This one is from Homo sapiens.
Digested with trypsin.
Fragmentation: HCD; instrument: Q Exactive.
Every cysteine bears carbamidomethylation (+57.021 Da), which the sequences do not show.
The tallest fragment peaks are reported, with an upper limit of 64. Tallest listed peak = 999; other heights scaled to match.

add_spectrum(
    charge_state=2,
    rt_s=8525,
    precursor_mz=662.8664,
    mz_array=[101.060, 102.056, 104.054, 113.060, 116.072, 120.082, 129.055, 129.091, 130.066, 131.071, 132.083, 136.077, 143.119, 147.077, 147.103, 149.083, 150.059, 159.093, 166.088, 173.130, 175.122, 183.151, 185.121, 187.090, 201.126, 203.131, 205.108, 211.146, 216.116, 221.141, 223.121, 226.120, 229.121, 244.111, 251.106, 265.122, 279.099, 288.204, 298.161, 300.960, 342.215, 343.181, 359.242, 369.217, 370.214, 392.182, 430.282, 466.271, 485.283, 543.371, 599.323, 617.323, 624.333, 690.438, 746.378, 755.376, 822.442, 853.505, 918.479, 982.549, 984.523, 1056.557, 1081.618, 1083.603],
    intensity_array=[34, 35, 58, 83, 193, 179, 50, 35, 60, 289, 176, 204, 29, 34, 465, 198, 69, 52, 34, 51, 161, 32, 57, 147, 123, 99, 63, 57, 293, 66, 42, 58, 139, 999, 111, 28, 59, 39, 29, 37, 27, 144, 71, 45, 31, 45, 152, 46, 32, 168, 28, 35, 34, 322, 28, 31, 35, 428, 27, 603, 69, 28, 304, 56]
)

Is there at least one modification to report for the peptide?
No, none.

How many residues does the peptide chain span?
It has 11 residues.

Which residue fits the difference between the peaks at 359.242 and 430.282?
The gap is 71.040, which matches alanine (A), residue mass 71.037.

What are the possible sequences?
- GWVEYFIAALR | 0.99

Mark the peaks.
imm. E 102.056, imm. F 120.082, imm. Y 136.077, imm. W 159.093, y1 175.122, int. VE-CO 201.126, a2 216.116, int. VE 229.121, b2 244.111, y2 288.204, y3-NH3 342.215, b3 343.181, y3 359.242, y4 430.282, y5 543.371, y6 690.438, y7 853.505, y8 982.549, y9 1081.618

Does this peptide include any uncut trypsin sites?
It has none.

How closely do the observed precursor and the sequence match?
A theoretical m/z of 662.8561 puts the error at +15.6 ppm.